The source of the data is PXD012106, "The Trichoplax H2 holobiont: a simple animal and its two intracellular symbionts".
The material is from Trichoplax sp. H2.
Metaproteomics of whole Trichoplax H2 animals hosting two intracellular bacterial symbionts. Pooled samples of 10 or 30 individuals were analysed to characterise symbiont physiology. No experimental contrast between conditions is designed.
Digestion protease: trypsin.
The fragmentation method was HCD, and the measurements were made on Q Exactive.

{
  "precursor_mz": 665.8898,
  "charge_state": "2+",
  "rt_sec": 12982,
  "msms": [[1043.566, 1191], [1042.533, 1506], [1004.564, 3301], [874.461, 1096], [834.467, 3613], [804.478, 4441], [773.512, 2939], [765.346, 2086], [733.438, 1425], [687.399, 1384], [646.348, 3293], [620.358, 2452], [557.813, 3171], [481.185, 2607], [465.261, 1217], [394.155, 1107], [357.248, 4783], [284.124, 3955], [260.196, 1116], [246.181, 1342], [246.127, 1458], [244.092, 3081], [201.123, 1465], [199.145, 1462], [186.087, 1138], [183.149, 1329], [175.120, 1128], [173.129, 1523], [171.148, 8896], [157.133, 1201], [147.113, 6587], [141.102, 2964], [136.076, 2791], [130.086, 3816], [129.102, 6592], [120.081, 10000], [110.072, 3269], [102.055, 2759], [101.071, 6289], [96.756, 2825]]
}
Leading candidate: VVQGIFEQAIVK
Certainty: 99%
Modifications: none
Molecular formula: C62H103N15O17
Backbone bonds with an ion: 6 of 11
Protein: Arginine--tRNA ligase, cytoplasmic (TRIADDRAFT_56467, B3RY80)
Peak assignments:
| m/z | ion |
|---|---|
| 101.071 | imm. Q |
| 102.055 | imm. E |
| 120.081 | imm. F |
| 129.102 | y1-H2O |
| 130.086 | y1-NH3 |
| 147.113 | y1 |
| 171.148 | a2 |
| 199.145 | b2 |
| 246.181 | y2 |
| 557.813 | y10-H2O²⁺ |
| 687.399 | y6 |
| 834.467 | y7 |
| 1004.564 | y9 |